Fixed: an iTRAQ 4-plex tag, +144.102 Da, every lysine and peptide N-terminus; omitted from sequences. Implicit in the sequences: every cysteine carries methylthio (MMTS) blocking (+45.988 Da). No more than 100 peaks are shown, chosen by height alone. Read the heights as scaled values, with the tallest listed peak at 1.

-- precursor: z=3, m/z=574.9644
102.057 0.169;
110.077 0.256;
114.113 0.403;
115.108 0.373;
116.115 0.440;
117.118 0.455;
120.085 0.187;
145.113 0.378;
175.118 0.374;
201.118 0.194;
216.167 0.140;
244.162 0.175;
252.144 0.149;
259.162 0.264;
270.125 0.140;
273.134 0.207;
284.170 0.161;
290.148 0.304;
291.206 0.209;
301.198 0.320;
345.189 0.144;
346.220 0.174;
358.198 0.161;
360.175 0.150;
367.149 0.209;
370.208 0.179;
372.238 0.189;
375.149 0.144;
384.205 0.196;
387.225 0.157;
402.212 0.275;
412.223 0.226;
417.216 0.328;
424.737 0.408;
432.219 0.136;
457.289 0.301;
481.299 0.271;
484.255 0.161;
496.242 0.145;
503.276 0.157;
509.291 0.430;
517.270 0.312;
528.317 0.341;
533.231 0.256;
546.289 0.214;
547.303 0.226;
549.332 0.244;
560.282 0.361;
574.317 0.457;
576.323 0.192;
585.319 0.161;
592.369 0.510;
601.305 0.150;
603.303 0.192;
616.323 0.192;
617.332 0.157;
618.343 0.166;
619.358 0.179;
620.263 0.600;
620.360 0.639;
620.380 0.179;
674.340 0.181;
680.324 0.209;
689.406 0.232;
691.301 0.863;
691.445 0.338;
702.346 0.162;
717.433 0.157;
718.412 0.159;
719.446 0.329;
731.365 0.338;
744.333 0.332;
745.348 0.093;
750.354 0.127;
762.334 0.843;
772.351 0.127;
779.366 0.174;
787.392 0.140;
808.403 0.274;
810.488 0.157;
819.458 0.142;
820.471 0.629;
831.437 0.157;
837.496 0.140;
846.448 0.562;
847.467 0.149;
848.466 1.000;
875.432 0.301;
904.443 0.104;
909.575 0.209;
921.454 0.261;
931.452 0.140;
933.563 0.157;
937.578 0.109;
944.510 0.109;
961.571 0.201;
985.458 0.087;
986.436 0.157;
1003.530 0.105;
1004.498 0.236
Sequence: RFTAVEIAASNEDR (prob. 99%)
PTMs: only the fixed ones
Chemical formula: C70[13C]3H119N22[15N]O25
Share of listed intensity explained: 36%
Bond coverage: 10 of 13
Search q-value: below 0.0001
Source protein: Phosphoserine aminotransferase (serC, B5EPR5)
Organism: Acidithiobacillus ferrooxidans
Residues whose order the peaks leave open: R1-T3, N11-E12
Peak assignments: 175.118 = y1+, 290.148 = y2+, 533.231 = y4+, 620.263 = y5+, 691.301 = y6+, 762.334 = y7+, 875.432 = y8+, 549.332 = b3+, 620.360 = b4+, 719.446 = b5+, 848.466 = b6+, 424.737 = b6++, 961.571 = b7+, 744.333 = y7-H2O+, 986.436 = y9-H2O+, 831.437 = b6-NH3+, 592.369 = a4+, 933.563 = a7+, 114.113 = reporter ion, 115.108 = reporter ion, 116.115 = reporter ion, 117.118 = reporter ion

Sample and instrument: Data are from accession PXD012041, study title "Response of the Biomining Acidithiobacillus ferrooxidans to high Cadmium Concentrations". Source organism: Acidithiobacillus ferrooxidans ATCC 53993. Experimental condition: strain: ATCC 53993; material: cells; itraq mix: control (114), adapted to 100 mM CdSO4 (115), 60 min shock in 75 mM CdSO4 (116). Enzyme used for proteolysis: trypsin. Data were collected on TripleTOF 5600.